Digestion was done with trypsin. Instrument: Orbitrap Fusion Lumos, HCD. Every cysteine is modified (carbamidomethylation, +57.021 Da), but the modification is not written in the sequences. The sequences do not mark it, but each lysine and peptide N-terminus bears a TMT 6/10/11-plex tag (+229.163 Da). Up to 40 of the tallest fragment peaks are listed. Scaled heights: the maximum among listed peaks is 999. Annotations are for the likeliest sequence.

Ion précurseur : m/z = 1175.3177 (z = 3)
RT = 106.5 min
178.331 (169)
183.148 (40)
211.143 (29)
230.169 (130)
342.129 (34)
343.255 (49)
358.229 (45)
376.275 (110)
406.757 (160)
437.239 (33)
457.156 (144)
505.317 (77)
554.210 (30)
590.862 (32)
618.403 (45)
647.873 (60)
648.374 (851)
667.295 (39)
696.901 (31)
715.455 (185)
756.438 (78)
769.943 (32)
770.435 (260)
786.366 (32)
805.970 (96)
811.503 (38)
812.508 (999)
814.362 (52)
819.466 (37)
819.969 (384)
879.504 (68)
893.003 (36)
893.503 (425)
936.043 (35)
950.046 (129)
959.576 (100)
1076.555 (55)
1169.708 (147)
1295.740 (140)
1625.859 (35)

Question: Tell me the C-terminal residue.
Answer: K (lysine).

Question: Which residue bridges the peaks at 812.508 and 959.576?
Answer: The gap equals 147.068 and corresponds to phenylalanine (F), which has a residue mass of 147.068.

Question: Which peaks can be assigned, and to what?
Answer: [(376.275, "y1 +K"), (505.317, "y2 +E"), (618.403, "y3 +I"), (715.455, "y4 +P"), (358.229, "y4 2+"), (812.508, "y5 +P"), (406.757, "y5 2+"), (959.576, "y6 +F"), (1169.708, "y8 +PL"), (1625.859, "y12"), (343.255, "b1 +L"), (590.862, "b6 2+"), (1295.740, "b7 +D"), (648.374, "b7 2+"), (696.901, "b8 2+ +P"), (770.435, "b9 2+ +F"), (819.969, "b10 2+ +V"), (893.503, "b11 2+ +F"), (950.046, "b12 2+ +I"), (183.148, "internal-IP-CO"), (211.143, "internal-IP"), (342.129, "internal-EDP"), (437.239, "internal-PPIE"), (457.156, "internal-PEDD"), (554.210, "internal-PEDDP"), (667.295, "internal-PEDDPL"), (230.169, "cleaved tag")]

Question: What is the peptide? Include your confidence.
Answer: LFGFKEDPFVFIPEDDPLFPPIEK
Posterior probability: 99%
Other possibilities: none found

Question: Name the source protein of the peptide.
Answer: RNA cytosine C(5)-methyltransferase NSUN2 (NSUN2, Q08J23), residues 512 to 535.

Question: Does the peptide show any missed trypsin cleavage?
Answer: Yes, 1: after K5.